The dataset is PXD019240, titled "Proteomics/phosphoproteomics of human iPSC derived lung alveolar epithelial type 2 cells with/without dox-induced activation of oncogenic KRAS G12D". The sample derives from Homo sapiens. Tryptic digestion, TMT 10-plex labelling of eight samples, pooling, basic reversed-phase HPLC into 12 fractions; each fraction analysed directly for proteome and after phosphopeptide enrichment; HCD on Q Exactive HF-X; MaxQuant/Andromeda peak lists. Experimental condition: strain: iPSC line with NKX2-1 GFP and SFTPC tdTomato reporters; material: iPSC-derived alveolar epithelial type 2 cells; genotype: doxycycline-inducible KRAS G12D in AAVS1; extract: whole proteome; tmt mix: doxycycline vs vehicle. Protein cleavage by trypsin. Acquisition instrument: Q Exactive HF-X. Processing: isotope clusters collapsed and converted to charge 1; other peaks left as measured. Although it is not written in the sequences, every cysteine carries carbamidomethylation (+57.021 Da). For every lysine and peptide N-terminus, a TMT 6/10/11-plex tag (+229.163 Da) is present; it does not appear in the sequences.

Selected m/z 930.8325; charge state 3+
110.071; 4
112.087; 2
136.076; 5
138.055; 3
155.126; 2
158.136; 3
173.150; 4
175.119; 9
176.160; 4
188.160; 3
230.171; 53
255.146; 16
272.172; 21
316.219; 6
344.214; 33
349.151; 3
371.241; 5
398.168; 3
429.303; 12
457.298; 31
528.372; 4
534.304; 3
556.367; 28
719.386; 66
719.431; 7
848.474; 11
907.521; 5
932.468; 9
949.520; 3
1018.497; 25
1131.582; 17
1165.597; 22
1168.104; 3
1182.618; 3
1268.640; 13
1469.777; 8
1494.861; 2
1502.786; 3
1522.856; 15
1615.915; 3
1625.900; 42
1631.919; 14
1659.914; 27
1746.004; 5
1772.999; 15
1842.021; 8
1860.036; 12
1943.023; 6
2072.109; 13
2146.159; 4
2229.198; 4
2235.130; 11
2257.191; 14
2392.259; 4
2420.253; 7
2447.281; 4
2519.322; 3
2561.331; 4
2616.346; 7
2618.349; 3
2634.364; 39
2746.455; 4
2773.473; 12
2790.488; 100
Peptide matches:
  NLVYETTDKHLSPDGQYVPR (0.99)
Molecular formula: C119[13C]8H198N30[15N]2O38
Intensity explained: 84%
Bonds covered: 16 of 19
Species: Homo sapiens
Neutral mass: 2789.476 Da
Order not fixed by the main ion series: T7-D8, P13-D14, G15-Q16
Peak identities:
110.071; 4 "immonium H"
112.087; 2 "immonium R-NH3"
136.076; 5 "immonium Y"
138.055; 3 "n/a"
155.126; 2 "n/a"
158.136; 3 "n/a"
173.150; 4 "n/a"
175.119; 9 "y1"
176.160; 4 "n/a"
188.160; 3 "n/a"
230.171; 53 "tag ion"
255.146; 16 "y2-NH3"
272.172; 21 "y2"
316.219; 6 "a1"
344.214; 33 "b1"
349.151; 3 "int. GQY"
371.241; 5 "y3"
398.168; 3 "int. PDGQ"
429.303; 12 "a2"
457.298; 31 "b2"
528.372; 4 "a3"
534.304; 3 "y4"
556.367; 28 "b3"
719.386; 66 "y6"
719.431; 7 "b4"
848.474; 11 "b5"
907.521; 5 "n/a"
932.468; 9 "n/a"
949.520; 3 "b6"
1018.497; 25 "y9"
1131.582; 17 "y10"
1165.597; 22 "b8"
1168.104; 3 "n/a"
1182.618; 3 "n/a"
1268.640; 13 "y11"
1469.777; 8 "n/a"
1494.861; 2 "a9"
1502.786; 3 "n/a"
1522.856; 15 "b9"
1615.915; 3 "n/a"
1625.900; 42 "y12"
1631.919; 14 "a10"
1659.914; 27 "b10"
1746.004; 5 "n/a"
1772.999; 15 "b11"
1842.021; 8 "b12-H2O"
1860.036; 12 "b12"
1943.023; 6 "y15"
2072.109; 13 "b14"
2146.159; 4 "n/a"
2229.198; 4 "a16"
2235.130; 11 "y17"
2257.191; 14 "b16"
2392.259; 4 "a17"
2420.253; 7 "b17"
2447.281; 4 "y19"
2519.322; 3 "b18"
2561.331; 4 "n/a"
2616.346; 7 "n/a"
2618.349; 3 "n/a"
2634.364; 39 "n/a"
2746.455; 4 "n/a"
2773.473; 12 "n/a"
2790.488; 100 "parent"